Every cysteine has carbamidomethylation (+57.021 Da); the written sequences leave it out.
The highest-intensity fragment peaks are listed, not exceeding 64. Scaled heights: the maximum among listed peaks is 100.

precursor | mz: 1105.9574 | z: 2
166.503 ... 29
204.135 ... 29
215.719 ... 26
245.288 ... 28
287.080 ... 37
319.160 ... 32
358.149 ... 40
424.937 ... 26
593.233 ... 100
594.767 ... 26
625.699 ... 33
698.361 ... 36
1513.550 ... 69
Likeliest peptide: VGGGWQLGSCQNCDVCNDGK (low)
Measured neutral mass: 2209.900 Da
Annotated peaks: 204.135 -> y2, 319.160 -> y3, 593.233 -> y5, 1513.550 -> y13, 698.361 -> b7, 358.149 -> int(GGGW)

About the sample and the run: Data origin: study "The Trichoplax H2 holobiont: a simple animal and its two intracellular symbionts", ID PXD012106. Sample organism: Trichoplax sp. H2. Sample conditions: material: whole animals. Cleaved with trypsin. Instrument: Q Exactive, HCD.